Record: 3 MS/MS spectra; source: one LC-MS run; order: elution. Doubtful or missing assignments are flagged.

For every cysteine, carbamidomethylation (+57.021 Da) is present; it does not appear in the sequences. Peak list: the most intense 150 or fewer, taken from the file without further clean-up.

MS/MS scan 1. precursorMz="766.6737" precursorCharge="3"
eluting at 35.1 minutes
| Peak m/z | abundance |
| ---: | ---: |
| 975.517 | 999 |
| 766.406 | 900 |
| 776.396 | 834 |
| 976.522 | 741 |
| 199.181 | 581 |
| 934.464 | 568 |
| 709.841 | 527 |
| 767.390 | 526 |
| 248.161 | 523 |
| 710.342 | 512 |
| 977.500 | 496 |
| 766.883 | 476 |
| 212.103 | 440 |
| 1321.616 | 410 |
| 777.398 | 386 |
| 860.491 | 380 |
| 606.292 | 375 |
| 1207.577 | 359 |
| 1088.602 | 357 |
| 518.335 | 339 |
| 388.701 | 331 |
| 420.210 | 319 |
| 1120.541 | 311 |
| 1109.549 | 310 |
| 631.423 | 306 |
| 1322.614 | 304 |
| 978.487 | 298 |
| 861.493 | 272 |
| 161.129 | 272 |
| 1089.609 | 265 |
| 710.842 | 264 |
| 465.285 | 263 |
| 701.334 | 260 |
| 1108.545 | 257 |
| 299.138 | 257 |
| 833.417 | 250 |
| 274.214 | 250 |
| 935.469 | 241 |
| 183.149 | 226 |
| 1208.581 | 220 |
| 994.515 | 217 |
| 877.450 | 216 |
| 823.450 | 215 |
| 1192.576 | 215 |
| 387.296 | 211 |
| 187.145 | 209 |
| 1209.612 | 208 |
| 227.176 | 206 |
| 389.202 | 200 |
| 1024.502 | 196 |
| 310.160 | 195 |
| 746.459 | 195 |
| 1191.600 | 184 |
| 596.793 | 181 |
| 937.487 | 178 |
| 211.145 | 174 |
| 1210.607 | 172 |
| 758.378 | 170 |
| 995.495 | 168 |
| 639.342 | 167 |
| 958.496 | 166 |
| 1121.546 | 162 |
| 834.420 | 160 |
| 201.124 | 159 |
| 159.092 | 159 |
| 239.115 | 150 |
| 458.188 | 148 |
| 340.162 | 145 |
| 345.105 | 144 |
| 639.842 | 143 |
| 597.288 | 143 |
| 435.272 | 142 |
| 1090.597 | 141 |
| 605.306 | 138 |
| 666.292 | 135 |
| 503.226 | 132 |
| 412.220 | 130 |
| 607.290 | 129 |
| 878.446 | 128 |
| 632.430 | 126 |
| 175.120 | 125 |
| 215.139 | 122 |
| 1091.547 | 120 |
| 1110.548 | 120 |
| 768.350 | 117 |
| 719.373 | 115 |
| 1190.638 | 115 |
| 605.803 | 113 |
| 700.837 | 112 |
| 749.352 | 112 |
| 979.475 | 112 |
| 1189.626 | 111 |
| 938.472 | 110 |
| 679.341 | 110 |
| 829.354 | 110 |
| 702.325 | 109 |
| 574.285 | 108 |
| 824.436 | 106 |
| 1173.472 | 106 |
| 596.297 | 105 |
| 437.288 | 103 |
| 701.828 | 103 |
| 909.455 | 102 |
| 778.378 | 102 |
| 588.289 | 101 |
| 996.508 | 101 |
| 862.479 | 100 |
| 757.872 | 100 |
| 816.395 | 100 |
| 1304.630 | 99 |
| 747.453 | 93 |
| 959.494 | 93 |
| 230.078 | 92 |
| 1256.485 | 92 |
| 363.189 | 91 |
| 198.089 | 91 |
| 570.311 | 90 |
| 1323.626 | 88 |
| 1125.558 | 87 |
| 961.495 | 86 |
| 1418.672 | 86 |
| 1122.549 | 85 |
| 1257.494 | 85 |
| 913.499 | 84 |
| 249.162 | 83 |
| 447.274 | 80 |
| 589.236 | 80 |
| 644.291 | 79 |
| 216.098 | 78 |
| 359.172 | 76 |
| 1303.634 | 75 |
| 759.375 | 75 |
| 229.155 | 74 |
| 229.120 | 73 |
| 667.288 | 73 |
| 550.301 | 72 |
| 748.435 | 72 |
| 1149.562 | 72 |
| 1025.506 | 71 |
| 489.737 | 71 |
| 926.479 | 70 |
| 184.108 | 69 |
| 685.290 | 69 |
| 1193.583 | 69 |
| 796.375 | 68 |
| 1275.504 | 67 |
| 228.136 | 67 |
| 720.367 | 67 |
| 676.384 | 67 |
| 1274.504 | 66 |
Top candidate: TTHYYYNDDTFTPEDLFR
Estimated confidence: high
Lower-ranked matches: none
Molecular formula: C105H140N24O35 | Monoisotopic mass: 2296.9913 Da | Share of listed intensity explained: 14%
What each peak is: 175.120 = y1; 435.272 = y3; 550.301 = y4; 679.341 = y5; 776.396 = y6; 388.701 = y6²⁺; 877.450 = y7; 1024.502 = y8; 1125.558 = y9; 340.162 = b3; 503.226 = b4; 666.292 = b5; 829.354 = b6; 1274.504 = b10; 758.378 = y6-H2O; 1256.485 = b10-H2O; 389.202 = y6²⁺+i; 759.375 = y6-H2O+i; 777.398 = y6+i; 878.446 = y7+i; 1025.506 = y8+i; 1257.494 = b10-H2O+i; 1275.504 = b10+i

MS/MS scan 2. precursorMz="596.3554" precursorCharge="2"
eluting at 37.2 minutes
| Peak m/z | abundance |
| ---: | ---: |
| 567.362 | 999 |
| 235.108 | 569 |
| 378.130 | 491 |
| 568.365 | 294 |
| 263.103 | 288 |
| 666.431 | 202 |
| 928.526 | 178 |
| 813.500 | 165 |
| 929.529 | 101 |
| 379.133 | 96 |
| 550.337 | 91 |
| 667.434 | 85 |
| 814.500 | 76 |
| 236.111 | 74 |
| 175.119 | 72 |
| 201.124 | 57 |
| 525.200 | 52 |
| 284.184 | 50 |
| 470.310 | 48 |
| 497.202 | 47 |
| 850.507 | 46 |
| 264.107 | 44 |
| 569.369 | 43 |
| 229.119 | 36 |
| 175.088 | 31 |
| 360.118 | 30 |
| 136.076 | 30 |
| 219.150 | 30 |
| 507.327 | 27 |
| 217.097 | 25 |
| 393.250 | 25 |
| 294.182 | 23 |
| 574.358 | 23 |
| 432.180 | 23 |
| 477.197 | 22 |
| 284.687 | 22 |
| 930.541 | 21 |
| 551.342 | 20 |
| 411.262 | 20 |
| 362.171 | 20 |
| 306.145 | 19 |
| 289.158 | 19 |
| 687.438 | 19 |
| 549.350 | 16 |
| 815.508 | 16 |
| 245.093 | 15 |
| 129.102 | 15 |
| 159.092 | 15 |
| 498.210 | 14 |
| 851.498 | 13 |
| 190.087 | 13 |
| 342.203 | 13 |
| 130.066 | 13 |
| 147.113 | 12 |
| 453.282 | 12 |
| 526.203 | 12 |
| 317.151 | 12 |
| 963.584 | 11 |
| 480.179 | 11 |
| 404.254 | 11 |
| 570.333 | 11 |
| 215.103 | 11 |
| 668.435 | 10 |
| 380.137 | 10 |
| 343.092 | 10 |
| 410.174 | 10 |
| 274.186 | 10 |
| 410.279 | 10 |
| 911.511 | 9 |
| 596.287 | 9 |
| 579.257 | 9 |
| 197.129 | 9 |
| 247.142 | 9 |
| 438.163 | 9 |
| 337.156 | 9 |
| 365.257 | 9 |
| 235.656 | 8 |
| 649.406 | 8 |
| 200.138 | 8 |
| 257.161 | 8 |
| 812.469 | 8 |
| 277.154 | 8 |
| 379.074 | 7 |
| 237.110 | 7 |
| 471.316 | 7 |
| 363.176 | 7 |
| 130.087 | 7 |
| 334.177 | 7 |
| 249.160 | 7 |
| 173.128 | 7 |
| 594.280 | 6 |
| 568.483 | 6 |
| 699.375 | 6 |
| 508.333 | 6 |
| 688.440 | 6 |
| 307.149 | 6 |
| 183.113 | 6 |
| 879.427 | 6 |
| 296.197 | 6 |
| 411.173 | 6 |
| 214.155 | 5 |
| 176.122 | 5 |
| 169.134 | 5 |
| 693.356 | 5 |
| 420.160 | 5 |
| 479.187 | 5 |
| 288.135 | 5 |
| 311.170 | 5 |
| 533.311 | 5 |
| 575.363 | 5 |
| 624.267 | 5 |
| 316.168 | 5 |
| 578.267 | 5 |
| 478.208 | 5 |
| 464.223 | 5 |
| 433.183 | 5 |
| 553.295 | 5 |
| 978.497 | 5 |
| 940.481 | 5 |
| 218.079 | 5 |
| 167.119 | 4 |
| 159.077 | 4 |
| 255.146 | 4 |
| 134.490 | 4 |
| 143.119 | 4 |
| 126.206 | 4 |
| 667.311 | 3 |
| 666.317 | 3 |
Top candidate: DLIYLGITGVK
Estimated confidence: high
Lower-ranked matches: none
Molecular formula: C56H94N12O16 | Monoisotopic mass: 1190.6911 Da | Share of listed intensity explained: 11%
What each peak is: 147.113 = y1; 404.254 = y4; 574.358 = y6; 687.438 = y7; 850.507 = y8; 963.584 = y9; 229.119 = b2; 342.203 = b3; 129.102 = y1-H2O; 130.087 = y1-NH3; 928.526 = b9-H2O; 201.124 = a2; 136.076 = immonium Y; 575.363 = y6+i; 688.440 = y7+i; 929.529 = b9-H2O+i

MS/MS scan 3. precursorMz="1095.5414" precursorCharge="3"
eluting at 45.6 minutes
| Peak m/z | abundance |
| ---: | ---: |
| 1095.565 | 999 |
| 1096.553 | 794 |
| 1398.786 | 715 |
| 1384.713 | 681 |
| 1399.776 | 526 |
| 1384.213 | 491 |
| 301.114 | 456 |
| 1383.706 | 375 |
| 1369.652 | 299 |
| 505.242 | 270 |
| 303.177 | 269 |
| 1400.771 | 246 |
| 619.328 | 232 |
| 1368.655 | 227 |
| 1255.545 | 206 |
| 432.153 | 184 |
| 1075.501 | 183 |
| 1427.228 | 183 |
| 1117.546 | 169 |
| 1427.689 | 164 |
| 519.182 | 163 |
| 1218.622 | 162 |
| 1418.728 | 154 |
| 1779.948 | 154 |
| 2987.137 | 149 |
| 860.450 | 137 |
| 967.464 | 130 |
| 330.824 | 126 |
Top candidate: NADMSPSFSDDNILHEIPLNLTQINNIMK
Estimated confidence: low
Lower-ranked matches: none
What each peak is: 619.328 = y5; 860.450 = y7; 1398.786 = y12; 1383.706 = y24²⁺; 1427.228 = y25²⁺; 301.114 = b3; 432.153 = b4; 519.182 = b5; 1418.728 = y25-NH3²⁺; 1384.213 = y24²⁺+i; 1384.713 = y24²⁺+2i

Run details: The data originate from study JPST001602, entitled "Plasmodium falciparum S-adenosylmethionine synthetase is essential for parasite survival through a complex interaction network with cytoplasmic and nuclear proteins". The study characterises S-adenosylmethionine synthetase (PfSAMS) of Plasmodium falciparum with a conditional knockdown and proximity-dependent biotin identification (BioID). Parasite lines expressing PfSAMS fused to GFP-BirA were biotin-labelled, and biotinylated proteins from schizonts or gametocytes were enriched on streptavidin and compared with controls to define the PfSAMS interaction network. Sample details: organism: Plasmodium falciparum; strain: NF54; extract: streptavidin pull-down of biotinylated proteins; method: nanoLC-MS/MS Orbitrap Exploris 480 DDA positive mode. Digestion was done with trypsin. Fragmented by HCD.